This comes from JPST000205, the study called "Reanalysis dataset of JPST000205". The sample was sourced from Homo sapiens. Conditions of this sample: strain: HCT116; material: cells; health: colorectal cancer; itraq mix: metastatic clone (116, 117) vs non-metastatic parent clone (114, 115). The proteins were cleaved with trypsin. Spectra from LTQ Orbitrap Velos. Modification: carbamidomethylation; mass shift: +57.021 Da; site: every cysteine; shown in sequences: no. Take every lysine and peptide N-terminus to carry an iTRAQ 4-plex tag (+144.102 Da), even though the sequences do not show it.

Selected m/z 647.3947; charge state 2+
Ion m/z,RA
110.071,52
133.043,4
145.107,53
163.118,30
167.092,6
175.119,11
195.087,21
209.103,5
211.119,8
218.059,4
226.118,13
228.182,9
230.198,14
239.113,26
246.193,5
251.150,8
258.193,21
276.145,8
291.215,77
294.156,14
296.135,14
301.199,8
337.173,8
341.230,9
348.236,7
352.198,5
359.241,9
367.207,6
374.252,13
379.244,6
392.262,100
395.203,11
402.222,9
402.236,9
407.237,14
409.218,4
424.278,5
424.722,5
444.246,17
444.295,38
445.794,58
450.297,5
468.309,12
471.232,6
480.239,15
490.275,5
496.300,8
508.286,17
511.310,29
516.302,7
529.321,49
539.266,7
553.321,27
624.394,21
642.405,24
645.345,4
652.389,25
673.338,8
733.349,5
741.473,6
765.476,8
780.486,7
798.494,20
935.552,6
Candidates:
#1 LTHGVLHTK - 0.99
Molecular formula: C53[13C]6H100N16[15N]2O14 | Mass error: -4.6 ppm | Share of listed intensity explained: 67% | From protein: 5'-3' exonuclease PLD3 (PLD3, Q8IV08) | Position in protein: 195-203 | Stretches of unproven order: none
Annotation:
y(1) 291.22
y(2) 392.26
y(3) 529.32
y(4) 642.41
y(5) 741.47
y(6) 798.49
y(7) 935.55
b(1) 258.19
b(2) 359.24
b(3) 496.30
b(4) 553.32
b(5) 652.39
b(6) 765.48
y(2)-18 374.25
y(3)-18 511.31
y(4)-18 624.39
y(6)-18 780.49
b(2)-18 341.23
a(1) 230.20
a(3) 468.31
internal-HG-28 167.09
internal-HG 195.09
internal-TH-28 211.12
internal-TH 239.11
internal-LH 251.15
internal-HGV 294.16
internal-THG 296.14
internal-LHT 352.20
internal-THGV 395.20
internal-HGVL 407.24
Imm-H 110.07
cleaved tag 145.11